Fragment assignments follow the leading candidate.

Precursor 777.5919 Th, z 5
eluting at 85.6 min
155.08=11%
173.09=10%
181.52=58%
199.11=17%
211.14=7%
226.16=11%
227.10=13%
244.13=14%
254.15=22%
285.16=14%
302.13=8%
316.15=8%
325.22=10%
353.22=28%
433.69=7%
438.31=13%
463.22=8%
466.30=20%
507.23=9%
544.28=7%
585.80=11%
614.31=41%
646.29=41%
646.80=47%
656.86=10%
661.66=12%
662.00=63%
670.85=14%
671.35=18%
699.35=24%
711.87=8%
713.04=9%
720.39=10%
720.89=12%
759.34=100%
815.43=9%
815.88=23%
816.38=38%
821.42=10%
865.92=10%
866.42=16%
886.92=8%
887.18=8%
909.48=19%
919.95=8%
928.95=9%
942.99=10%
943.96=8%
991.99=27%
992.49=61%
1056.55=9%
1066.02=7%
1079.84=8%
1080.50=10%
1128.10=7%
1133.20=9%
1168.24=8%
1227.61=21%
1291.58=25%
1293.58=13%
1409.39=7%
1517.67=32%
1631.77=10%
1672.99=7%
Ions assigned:
- 155.08: int. PG
- 199.11: int. PE-CO
- 211.14: int. PL
- 227.10: int. PE
- 254.15: int. PGV
- 285.16: int. NGI
- 302.13: int. VSD
- 316.15: int. SDL
- 353.22: int. PGVV
- 463.22: int. SDLF
- 466.30: int. PGVVL
- 585.80: b10++
- 614.31: b11++
- 646.29: y11++
- 646.80: y11++ iso1
- 661.66: y18+++
- 670.85: b12++
- 671.35: a6
- 699.35: b6
- 711.87: b13-NH3++
- 720.39: b13++
- 720.89: b13++ iso1
- 759.34: y13++
- 815.88: y14++
- 816.38: y14++ iso1
- 821.42: b15++
- 909.48: b8
- 991.99: y18++
- 992.49: y27+++
- 1056.55: b9
- 1227.61: b11
- 1291.58: y11
- 1517.67: y13
Matches:
* FLSHDVPLFNGIVSDLFPGVVLPEPDYGHLMEAMK | 90%
Elemental formula: C181H271N41O50S2
Mass error: -3.4 ppm
Protein: AAA+ ATPase domain-containing protein (CHLRE_16g685450v5, A0A2K3CUR8)
Taxon: Chlamydomonas reinhardtii

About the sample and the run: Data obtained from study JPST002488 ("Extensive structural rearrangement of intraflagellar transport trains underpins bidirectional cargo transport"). The sample derives from Chlamydomonas reinhardtii. Conditions of this sample: strain: CC-4422 (dhc1b-3, mt+); genotype: dhc1b-3 temperature-sensitive dynein-2 heavy chain mutant; material: cilia; treatment: 34 °C for 10 hours, in situ DSSO cross-linking; medium: Tris-acetate-phosphate (TAP); extract: DSSO cross-linked peptides, size exclusion chromatography fraction; fraction: SEC B2. Cleaved with trypsin. Tandem mass spectra were obtained on Orbitrap Eclipse.